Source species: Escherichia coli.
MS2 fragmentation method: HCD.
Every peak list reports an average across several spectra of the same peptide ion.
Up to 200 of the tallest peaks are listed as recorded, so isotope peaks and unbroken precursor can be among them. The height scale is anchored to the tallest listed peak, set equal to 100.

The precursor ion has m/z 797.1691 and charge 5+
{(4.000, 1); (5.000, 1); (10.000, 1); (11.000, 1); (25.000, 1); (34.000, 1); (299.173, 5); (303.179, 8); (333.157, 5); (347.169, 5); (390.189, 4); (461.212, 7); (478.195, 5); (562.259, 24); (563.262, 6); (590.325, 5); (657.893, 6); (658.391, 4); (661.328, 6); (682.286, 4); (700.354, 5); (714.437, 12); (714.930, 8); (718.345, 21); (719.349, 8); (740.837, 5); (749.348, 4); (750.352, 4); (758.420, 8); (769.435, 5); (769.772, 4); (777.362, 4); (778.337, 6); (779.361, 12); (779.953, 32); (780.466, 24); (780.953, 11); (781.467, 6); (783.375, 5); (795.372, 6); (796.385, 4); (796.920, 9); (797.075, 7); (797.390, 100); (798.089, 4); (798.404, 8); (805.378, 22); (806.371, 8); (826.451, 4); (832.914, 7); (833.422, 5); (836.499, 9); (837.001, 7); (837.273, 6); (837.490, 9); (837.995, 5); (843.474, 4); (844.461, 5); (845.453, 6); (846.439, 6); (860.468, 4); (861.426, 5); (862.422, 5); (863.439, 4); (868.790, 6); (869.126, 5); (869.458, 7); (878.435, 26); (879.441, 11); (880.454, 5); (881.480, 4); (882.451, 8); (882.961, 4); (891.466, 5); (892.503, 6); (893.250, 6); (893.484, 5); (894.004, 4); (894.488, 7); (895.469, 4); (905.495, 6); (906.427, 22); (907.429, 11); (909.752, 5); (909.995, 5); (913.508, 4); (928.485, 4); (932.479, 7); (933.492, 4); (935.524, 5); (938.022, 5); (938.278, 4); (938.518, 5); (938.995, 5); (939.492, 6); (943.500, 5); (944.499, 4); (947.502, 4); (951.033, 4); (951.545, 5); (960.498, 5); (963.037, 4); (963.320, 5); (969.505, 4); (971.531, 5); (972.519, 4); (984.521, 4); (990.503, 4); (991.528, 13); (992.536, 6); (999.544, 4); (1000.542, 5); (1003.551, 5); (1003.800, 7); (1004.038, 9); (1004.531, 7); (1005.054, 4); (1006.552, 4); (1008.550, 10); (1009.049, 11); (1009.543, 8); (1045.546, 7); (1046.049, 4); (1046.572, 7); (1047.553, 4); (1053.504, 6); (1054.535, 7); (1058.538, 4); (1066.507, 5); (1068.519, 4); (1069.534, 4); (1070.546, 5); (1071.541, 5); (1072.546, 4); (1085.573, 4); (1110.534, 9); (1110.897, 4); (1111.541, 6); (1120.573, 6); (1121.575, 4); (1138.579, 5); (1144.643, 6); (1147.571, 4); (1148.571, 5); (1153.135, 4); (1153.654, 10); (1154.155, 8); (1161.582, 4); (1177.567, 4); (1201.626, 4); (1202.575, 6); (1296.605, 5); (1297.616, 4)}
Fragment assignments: 299.173 [int. AVQ]; 347.169 [y(3)+]; 461.212 [y(4)+]; 478.195 [b(4)+]; 562.259 [y(5)+]; 563.262 [y(5)+ iso1]; 661.328 [y(6)+]; 682.286 [b(6)+]; 700.354 [y(7)-H2O+]; 718.345 [y(7)+]; 719.349 [y(7)+ iso1]; 740.837 [y(15)++]; 777.362 [b(7)-H2O+]; 778.337 [b(7)-NH3+]; 795.372 [b(7)+]; 796.385 [b(7)+ iso1]; 805.378 [y(8)+]; 806.371 [y(8)+ iso1]; 906.427 [y(9)+]; 907.429 [y(9)+ iso1]; 1053.504 [y(10)+]; 1066.507 [b(10)+]; 1110.534 [y(11)+]; 1111.541 [y(11)+ iso1]; 1161.582 [b(11)-H2O+]; 1296.605 [y(13)+]; 1297.616 [y(13)+ iso1]
Peptide: NTDFFGLVDGLN[Deamidated]FAVQYQGKN[Deamidated]GNPSGEGFTSGVTNN[Deamidated]GR (prob. 0.45); else NTDFFGLVDGLNFAVQYQGKN[Deamidated]GN[Deamidated]PSGEGFTSGVTNN[Deamidated]GR (prob. 0.30); else NTDFFGLVDGLN[Deamidated]FAVQYQGKNGN[Deamidated]PSGEGFTSGVTNN[Deamidated]GR (prob. 0.10); else something else (prob. 0.15)
Protein match: Outer membrane porin C (ompC, P06996)